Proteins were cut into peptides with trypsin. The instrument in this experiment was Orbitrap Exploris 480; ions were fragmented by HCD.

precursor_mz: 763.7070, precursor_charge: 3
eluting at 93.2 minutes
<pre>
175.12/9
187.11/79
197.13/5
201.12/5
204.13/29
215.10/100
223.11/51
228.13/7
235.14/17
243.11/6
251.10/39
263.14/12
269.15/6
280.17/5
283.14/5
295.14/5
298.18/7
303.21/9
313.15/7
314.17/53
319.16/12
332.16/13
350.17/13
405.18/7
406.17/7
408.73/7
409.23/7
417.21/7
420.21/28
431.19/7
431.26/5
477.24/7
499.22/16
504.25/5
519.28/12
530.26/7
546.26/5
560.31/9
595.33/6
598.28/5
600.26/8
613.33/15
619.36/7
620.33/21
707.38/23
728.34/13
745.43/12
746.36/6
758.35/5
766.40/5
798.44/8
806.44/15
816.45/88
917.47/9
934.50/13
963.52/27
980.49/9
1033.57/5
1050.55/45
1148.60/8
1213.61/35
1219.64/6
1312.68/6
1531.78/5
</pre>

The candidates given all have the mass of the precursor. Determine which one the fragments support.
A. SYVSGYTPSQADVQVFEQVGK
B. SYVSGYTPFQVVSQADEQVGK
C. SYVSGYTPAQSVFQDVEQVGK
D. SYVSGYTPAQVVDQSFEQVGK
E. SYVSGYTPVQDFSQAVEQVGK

The answer is SYVSGYTPSQADVQVFEQVGK, option A.

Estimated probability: 99%
Peaks accounted for:
y2-NH3	187.11
y2	204.13
a2	223.11
b2	251.10
int. PSQ-H2O	295.14
y3	303.21
int. PSQ	313.15
b3-H2O	332.16
b3	350.17
int. FEQ	405.18
y4	431.26
int. PSQAD	499.22
int. QVFE	504.25
y5	560.31
int. PSQADV	598.28
y6	707.38
b7	758.35
y14++	766.40
y7	806.44
y8-NH3	917.47
y8	934.50
y9	1033.57
y10	1148.60
y11	1219.64
y14	1531.78